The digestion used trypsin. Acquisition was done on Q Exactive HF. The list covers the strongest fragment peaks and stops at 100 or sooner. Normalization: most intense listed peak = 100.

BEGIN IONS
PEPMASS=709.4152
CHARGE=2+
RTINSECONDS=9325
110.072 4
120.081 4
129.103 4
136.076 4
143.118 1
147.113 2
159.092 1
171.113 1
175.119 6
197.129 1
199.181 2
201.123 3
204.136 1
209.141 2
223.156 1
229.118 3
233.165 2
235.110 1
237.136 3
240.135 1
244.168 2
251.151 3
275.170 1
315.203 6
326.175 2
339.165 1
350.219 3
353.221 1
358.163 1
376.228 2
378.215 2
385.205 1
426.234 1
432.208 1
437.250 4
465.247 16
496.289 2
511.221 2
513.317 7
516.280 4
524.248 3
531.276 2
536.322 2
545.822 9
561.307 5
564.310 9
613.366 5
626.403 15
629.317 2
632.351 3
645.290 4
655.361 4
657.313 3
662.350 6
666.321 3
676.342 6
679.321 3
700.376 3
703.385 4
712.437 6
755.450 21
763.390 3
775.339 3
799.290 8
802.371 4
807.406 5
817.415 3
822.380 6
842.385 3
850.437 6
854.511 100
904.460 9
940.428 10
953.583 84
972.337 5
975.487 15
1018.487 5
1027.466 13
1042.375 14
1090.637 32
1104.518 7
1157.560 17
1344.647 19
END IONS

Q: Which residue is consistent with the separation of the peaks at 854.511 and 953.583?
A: A residue mass of 99.068, that of valine (V), matches the observed gap of 99.072.

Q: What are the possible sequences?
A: DVLHVVELPAAVR (firm)

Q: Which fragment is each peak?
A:
854.511 → y8
953.583 → y9
1090.637 → y10
755.450 → y7
465.247 → b4
626.403 → y6
545.822 → y10^2
564.310 → b5
513.317 → y5
175.119 → y1
437.250 → a4
110.072 → immonium H
201.123 → internal VE-CO
237.136 → internal HV
229.118 → internal VE
251.151 → internal LH
350.219 → internal VLH
536.322 → a5
496.289 → y5-NH3
209.141 → internal HV-CO
171.113 → internal AV
353.221 → internal LPAA
240.135 → internal PAA
223.156 → internal LH-CO
143.118 → internal AV-CO

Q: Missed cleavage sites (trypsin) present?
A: No site was missed.